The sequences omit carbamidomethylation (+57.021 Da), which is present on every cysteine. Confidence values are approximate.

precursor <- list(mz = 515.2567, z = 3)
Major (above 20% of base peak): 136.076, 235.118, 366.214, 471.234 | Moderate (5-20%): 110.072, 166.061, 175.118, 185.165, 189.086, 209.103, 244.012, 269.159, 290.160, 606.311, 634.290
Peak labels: 269.16: y2 +HL; 366.21: y3 +P; 209.10: b2 +HA; 471.23: b4 +VY; 634.29: b5 +Y; 290.16: b3-H2O; 235.12: int PH; 110.07: imm(H); 136.08: imm(Y)
Candidate peptides: {"HAVYYTASEGVPHL": "probable"}
Modifications: none; Elemental formula: C71H102N18O21; Error: +1.0 ppm; Intensity explained: 82%; Backbone bonds with an ion: 5 of 13; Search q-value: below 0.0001; Order not shown by the fragments: H1-A2, V3-Y4, T6-V11, H13-L14

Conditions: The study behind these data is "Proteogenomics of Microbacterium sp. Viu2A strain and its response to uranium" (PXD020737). The sample was taken from Microbacterium sp. Sample details: strain: Viu2A. Enzymatic digestion was performed using trypsin. The mass spectrometer used for acquisition was Q Exactive HF.